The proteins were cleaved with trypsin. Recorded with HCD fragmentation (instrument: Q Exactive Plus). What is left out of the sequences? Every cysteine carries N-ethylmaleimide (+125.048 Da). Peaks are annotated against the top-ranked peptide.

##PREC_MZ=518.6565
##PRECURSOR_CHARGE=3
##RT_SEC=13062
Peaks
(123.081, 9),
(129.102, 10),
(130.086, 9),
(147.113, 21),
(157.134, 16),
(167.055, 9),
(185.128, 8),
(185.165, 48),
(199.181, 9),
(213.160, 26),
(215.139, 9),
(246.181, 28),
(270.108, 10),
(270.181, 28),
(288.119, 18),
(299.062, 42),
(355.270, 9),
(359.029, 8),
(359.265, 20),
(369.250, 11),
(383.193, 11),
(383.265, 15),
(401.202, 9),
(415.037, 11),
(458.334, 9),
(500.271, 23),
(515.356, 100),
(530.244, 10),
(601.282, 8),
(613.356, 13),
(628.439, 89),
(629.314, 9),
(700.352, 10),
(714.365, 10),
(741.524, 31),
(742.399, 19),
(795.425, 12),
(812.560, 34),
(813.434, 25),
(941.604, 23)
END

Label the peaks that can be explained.
147.113 = y1, 246.181 = y2, 359.265 = y3, 458.334 = y4, 515.356 = y5, 628.439 = y6, 741.524 = y7, 812.560 = y8, 941.604 = y9, 213.160 = b2, 500.271 = b5, 613.356 = b6, 742.399 = b7, 813.434 = b8, 129.102 = y1-H2O, 130.086 = y1-NH3, 795.425 = b8-H2O, 185.165 = a2, 157.134 = int(IA-CO), 185.128 = int(IA), 215.139 = int(TL), 270.108 = int(ADT-H2O), 270.181 = int(LGV), 288.119 = int(ADT), 369.250 = int(GVIV), 383.265 = int(LLGV), 401.202 = int(IADT)

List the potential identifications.
VIADTLEALLGVIVK
How sure: firm
Alternatives: none close

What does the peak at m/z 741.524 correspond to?
Ion: y7. m/z: 741.524. Corresponds to the last 7 residues (LLGVIVK), charge 1+.

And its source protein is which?
Endoribonuclease Dcr-2 (Dcr-2, A1ZAW0), residues 1365 to 1379; number of other genes with the same peptide: 1.